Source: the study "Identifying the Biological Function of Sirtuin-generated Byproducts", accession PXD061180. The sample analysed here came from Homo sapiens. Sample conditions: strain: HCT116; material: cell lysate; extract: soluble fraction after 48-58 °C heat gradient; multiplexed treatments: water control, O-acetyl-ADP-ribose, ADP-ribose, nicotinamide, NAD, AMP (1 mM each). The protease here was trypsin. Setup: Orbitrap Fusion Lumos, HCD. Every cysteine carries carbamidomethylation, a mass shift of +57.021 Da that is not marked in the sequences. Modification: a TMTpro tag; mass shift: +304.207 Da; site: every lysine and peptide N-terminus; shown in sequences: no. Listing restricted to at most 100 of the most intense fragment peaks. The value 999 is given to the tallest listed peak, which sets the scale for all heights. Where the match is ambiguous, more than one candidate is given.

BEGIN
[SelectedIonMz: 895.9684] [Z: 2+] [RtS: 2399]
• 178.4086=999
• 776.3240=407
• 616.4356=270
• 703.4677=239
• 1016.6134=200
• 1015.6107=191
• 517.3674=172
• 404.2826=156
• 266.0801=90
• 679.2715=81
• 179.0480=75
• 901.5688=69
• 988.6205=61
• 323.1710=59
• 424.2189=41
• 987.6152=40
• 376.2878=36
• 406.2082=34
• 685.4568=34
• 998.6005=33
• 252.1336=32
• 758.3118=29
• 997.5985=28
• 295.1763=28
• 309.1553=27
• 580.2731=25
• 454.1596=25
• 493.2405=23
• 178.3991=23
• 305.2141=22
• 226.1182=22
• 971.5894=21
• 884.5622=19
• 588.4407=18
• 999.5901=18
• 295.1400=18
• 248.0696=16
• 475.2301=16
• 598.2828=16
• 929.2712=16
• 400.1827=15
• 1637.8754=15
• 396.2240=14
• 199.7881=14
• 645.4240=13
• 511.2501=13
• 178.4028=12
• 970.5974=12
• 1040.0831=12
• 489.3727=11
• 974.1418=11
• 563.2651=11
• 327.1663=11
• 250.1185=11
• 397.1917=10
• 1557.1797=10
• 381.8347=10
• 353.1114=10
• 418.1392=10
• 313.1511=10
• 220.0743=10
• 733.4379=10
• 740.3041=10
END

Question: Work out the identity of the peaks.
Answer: 179.0480 y1 +C, 266.0801 y2 +S, 353.1114 y3 +S, 454.1596 y4 +T, 679.2715 y7 +PGA, 776.3240 y8 +P, 404.2826 b1 +V, 517.3674 b2 +L, 616.4356 b3 +V, 703.4677 b4 +S, 901.5688 b6 +PT, 1015.6107 b7 +N, 248.0696 y2-18, 758.3118 y8-18, 685.4568 b4-18, 997.5985 b7-18, 376.2878 a1, 489.3727 a2, 588.4407 a3, 987.6152 a7, 226.1182 PGA internal, 252.1336 PPG internal, 295.1400 PTN-18 internal, 309.1553 NPP internal, 313.1511 PTN internal, 323.1710 PPGA internal, 327.1663 PGAT internal, 400.1827 SPTN internal, 424.2189 PPGAT internal, 511.2501 PPGATS internal, 305.2141 intact tag, 998.6005 b7-18 M+1, 1016.6134 b7 M+1

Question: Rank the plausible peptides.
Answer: VLVSPTNPPGATSSC (almost certain)

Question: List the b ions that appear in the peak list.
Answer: b1, b2, b3, b4, b6 and b7.

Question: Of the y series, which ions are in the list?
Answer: y1, y2, y3, y4, y7 and y8.

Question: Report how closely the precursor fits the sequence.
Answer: The error is +1.0 ppm, given a calculated m/z of 895.9675.